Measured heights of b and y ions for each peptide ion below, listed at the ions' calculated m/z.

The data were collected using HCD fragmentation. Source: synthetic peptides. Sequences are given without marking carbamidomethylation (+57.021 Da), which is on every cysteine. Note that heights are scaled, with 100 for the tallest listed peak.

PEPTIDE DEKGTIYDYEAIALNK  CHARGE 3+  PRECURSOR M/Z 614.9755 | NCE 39
(147.113; 37) y1
(245.077; 10) b2
(261.156; 100) y2
(373.172; 8) b3
(374.240; 47) y3
(430.193; 10) b4
(445.277; 82) y4
(461.711; 3) b8(2+)
(531.241; 28) b5
(558.361; 36) y5
(629.398; 64) y6
(644.325; 42) b6
(758.441; 21) y7
(807.388; 12) b7
(921.504; 8) y8
(922.415; 41) b8
(1036.531; 5) y9
(1085.479; 8) b9

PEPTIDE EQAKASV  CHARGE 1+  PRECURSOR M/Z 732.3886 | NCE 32
(205.118; 4) y2
(258.108; 64) b2
(276.155; 4) y3
(329.146; 43) b3
(404.250; 57) y4
(457.241; 21) b4
(475.287; 52) y5
(528.278; 100) b5
(603.346; 4) y6
(615.310; 36) b6

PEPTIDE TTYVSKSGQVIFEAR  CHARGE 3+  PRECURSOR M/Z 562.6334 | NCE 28
(175.119; 11) y1
(203.103; 29) b2
(246.156; 12) y2
(318.179; 4) y5(2+)
(366.166; 4) b3
(367.713; 1) y6(2+)
(375.199; 6) y3
(465.234; 2) b4
(476.740; 2) b9(2+)
(522.267; 34) y4
(526.275; 3) b10(2+)
(567.817; 10) y10(2+)
(611.333; 43) y11(2+)
(635.351; 23) y5
(660.867; 39) y12(2+)
(720.872; 3) b13(2+)
(734.420; 8) y6
(742.399; 100) y13(2+)
(792.923; 6) y14(2+)
(919.500; 9) y8
(952.473; 7) b9
(1006.532; 16) y9
(1051.542; 4) b10
(1134.627; 2) y10
(1221.659; 4) y11

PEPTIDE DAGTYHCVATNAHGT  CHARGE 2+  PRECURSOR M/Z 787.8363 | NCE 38
(187.071; 40) b2
(244.093; 33) b3
(314.146; 100) y3
(345.140; 32) b4
(385.183; 14) y4
(452.685; 3) b8(2+)
(488.203; 3) b9(2+)
(499.226; 13) y5
(508.204; 5) b5
(534.238; 12) y10(2+)
(538.727; 3) b10(2+)
(600.274; 19) y6
(631.267; 9) b12(2+)
(645.263; 45) b6
(671.311; 16) y7
(770.379; 14) y8
(805.293; 53) b7
(904.362; 39) b8
(930.410; 27) y9
(975.399; 39) b9
(1067.469; 13) y10
(1076.447; 16) b10
(1190.490; 24) b11
(1261.527; 19) b12

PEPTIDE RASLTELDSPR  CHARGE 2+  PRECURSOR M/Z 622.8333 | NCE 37
(175.119; 32) y1
(228.146; 2) b2
(272.172; 12) y2
(315.178; 2) b3
(359.204; 100) y3
(428.262; 3) b4
(474.231; 3) y4
(529.309; 3) b5
(587.315; 10) y5
(658.352; 22) b6
(716.357; 4) y6
(771.436; 6) b7
(817.405; 7) y7
(886.463; 77) b8
(930.489; 3) y8
(973.495; 12) b9
(1017.521; 9) y9
(1070.548; 3) b10
(1088.558; 14) y10

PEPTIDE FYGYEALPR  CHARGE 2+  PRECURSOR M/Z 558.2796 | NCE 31
(175.119; 1) y1
(272.172; 9) y2
(311.139; 11) b2
(368.160; 8) b3
(385.256; 4) y3
(456.293; 15) y4
(484.745; 1) y8(2+)
(585.336; 19) y5
(748.399; 11) y6
(805.420; 100) y7
(968.484; 14) y8

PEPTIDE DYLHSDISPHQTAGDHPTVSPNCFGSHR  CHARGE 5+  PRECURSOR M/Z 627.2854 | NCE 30
(175.119; 13) y1
(200.109; 3) y3(2+)
(228.619; 3) y4(2+)
(279.098; 16) b2
(302.154; 10) y5(2+)
(312.178; 8) y2
(382.169; 10) y6(2+)
(399.210; 14) y3
(453.547; 7) y12(3+)
(456.231; 100) y4
(487.717; 11) y8(2+)
(529.241; 10) b4
(531.233; 7) y9(2+)
(556.583; 2) y15(3+)
(583.267; 10) b10(2+)
(603.300; 62) y5
(616.273; 3) b5
(631.291; 3) y11(2+)
(647.297; 8) b11(2+)
(658.298; 9) b18(3+)
(679.817; 7) y12(2+)
(691.320; 10) b19(3+)
(697.820; 4) b12(2+)
(720.331; 47) b20(3+)
(731.299; 10) b6
(763.330; 27) y6
(790.696; 19) b22(3+)
(819.363; 12) b15(2+)
(834.371; 4) y15(2+)
(844.384; 16) b7
(887.893; 19) b16(2+)
(931.416; 7) b8
(974.426; 8) y8
(1061.458; 3) y9
(1079.993; 7) b20(2+)

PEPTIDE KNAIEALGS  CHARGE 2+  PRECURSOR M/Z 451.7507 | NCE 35
(106.050; 89) y1
(163.071; 99) y2
(243.145; 10) b2
(276.155; 8) y3
(278.658; 6) b5(2+)
(314.182; 27) b3
(427.266; 21) b4
(556.309; 30) b5
(627.346; 100) b6
(740.430; 18) b7
(797.452; 4) b8

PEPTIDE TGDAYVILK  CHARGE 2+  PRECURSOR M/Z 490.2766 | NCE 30
(147.113; 36) y1
(159.076; 100) b2
(260.197; 45) y2
(274.103; 86) b3
(345.140; 13) b4
(373.281; 47) y3
(472.349; 29) y4
(508.204; 9) b5
(607.272; 6) b6
(635.413; 56) y5
(706.450; 54) y6
(821.477; 85) y7
(833.440; 4) b8
(878.498; 82) y8

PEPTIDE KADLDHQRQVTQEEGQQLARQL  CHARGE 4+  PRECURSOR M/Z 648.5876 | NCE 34
(132.102; 15) y1
(200.139; 8) b2
(260.160; 6) y2
(315.166; 9) b3
(340.672; 2) b6(2+)
(397.879; 2) b10(3+)
(416.262; 26) y3
(428.250; 4) b4
(431.562; 7) b11(3+)
(474.248; 8) b12(3+)
(482.752; 6) b8(2+)
(487.299; 100) y4
(517.262; 14) b13(3+)
(543.277; 20) b5
(546.781; 12) b9(2+)
(560.276; 14) b14(3+)
(579.283; 11) b15(3+)
(596.315; 29) b10(2+)
(600.383; 80) y5
(621.970; 8) b16(3+)
(646.839; 26) b11(2+)
(664.656; 4) b17(3+)
(680.336; 6) b6
(702.351; 18) b18(3+)
(710.868; 47) b12(2+)
(728.441; 62) y6
(750.394; 2) y13(2+)
(775.390; 48) b13(2+)
(778.063; 5) b20(3+)
(808.395; 4) b7
(839.911; 34) b14(2+)
(856.500; 6) y7
(868.422; 35) b15(2+)
(913.521; 16) y8
(932.451; 17) b16(2+)
(964.496; 3) b8
(996.480; 9) b17(2+)
(1042.564; 4) y9
(1092.554; 3) b9

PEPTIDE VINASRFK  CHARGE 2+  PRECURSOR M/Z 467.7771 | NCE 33
(147.113; 13) y1
(213.160; 11) b2
(294.181; 2) y2
(304.679; 1) y5(2+)
(327.203; 3) b3
(361.701; 6) y6(2+)
(418.243; 9) y7(2+)
(537.314; 10) y4
(608.352; 20) y5
(641.373; 2) b6
(722.394; 100) y6
(788.441; 1) b7
(835.478; 13) y7

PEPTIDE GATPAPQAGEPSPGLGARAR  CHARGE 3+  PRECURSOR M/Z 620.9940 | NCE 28
(129.066; 2) b2
(230.114; 12) b3
(398.203; 5) b5
(491.283; 15) y10(2+)
(555.804; 2) y11(2+)
(584.315; 16) y12(2+)
(619.834; 20) y13(2+)
(683.863; 7) y14(2+)
(732.389; 100) y15(2+)
(767.908; 20) y16(2+)
(808.413; 1) b18(2+)
(816.434; 79) y17(2+)
(866.958; 4) y18(2+)
(981.559; 2) y10

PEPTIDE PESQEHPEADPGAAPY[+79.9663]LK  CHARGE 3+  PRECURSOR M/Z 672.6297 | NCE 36
(147.113; 7) y1
(227.103; 28) b2
(260.197; 6) y2
(300.643; 4) y4(2+)
(314.135; 4) b3
(354.651; 4) b6(2+)
(442.193; 4) b4
(448.717; 12) y8(2+)
(467.699; 8) b8(2+)
(503.227; 11) y3
(560.731; 18) b10(2+)
(571.236; 9) b5
(600.279; 100) y4
(637.768; 8) b12(2+)
(654.797; 2) y12(2+)
(671.316; 26) y5
(673.286; 6) b13(2+)
(708.295; 29) b6
(723.327; 2) y13(2+)
(742.354; 11) y6
(799.375; 17) y7
(895.393; 8) y16(2+)
(896.428; 47) y8
(934.390; 2) b8
(959.915; 2) y17(2+)
(1005.427; 6) b9
(1082.492; 3) y10
(1120.454; 14) b10
(1274.528; 1) b12
(1308.587; 5) y12
(1416.603; 1) b14